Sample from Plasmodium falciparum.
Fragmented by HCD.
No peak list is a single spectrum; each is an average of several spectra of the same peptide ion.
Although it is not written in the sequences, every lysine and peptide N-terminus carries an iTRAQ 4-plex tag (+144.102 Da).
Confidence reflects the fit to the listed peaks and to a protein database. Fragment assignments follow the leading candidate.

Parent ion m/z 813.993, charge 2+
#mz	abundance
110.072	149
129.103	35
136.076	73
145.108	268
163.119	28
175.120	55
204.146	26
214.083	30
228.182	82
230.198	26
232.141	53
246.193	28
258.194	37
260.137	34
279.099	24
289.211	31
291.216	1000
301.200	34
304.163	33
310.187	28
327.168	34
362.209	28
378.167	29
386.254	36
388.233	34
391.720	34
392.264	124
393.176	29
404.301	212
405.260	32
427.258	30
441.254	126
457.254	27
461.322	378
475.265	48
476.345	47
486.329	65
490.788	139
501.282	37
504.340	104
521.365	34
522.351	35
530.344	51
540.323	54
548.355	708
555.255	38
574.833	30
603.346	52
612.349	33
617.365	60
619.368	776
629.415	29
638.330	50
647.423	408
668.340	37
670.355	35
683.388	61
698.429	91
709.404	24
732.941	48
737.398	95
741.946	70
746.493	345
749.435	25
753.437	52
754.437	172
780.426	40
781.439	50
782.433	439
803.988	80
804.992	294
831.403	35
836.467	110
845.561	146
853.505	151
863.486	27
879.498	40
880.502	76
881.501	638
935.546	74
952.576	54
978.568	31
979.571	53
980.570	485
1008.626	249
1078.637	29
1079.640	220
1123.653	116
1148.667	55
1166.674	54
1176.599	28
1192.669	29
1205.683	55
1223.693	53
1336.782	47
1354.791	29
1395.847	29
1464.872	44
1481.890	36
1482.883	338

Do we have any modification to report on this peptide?
None to report.

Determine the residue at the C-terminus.
Lysine (K)

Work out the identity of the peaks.
y1 at 291.22 | y2 at 404.30 | y3 at 461.32 | y4 at 548.36 | y5 at 647.42 | y6 at 746.49 | y7 at 845.56 | y8 at 1008.63 | y9 at 1123.65 | y10 at 1395.85 | y10 2+ at 698.43 | b1 at 232.14 | b2 at 504.34 | b3 at 619.37 | b4 at 782.43 | b5 at 881.50 | b5 2+ at 441.25 | b6 at 980.57 | b6 2+ at 490.79 | b7 at 1079.64 | b7 2+ at 540.32 | b8 at 1166.67 | b9 at 1223.69 | b9 2+ at 612.35 | b10 at 1336.78 | y4-H2O at 530.34 | y5-H2O at 629.42 | b2-H2O at 486.33 | b5-H2O at 863.49 | b8-H2O at 1148.67 | b8-H2O 2+ at 574.83 | b9-H2O at 1205.68 | b9-H2O 2+ at 603.35 | a1 at 204.15 | a2 at 476.35 | a4 at 754.44 | a5 at 853.51 | a6 at 952.58 | prec-H2O 2+ at 804.99 | int DY at 279.10 | int YVV at 362.21 | int DYV at 378.17 | int KD at 388.23 | imm. Y at 136.08 | intact tag at 145.11

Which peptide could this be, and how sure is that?
SKDYVVVSGLK [high]